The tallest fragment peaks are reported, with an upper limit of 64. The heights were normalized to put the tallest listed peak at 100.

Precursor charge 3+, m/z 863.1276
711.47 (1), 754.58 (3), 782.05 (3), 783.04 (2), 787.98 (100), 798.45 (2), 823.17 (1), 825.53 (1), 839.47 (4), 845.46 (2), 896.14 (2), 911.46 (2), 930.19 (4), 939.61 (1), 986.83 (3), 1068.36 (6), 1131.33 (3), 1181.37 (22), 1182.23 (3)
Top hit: LIPEYITIDIAHGHSDSVINMIK[Label:13C(6)15N(2)] [low]
Observed mass: 2586.361 Da
Peak labels:
711.47 1 none
754.58 3 none
782.05 3 none
783.04 2 none
787.98 100 none
798.45 2 none
823.17 1 none
825.53 1 none
839.47 4 none
845.46 2 none
896.14 2 none
911.46 2 none
930.19 4 y17(2+)
939.61 1 none
986.83 3 y18(2+)
1068.36 6 y19(2+)
1131.33 3 none
1181.37 22 y21(2+)
1182.23 3 none

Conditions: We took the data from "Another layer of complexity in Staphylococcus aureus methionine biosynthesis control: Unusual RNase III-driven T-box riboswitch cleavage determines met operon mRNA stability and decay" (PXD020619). Organism(s): Staphylococcus aureus subsp. aureus str. Newman. Proteins were proteolysed with trypsin. Low-resolution MS/MS; allow 0.5 m/z on fragment masses.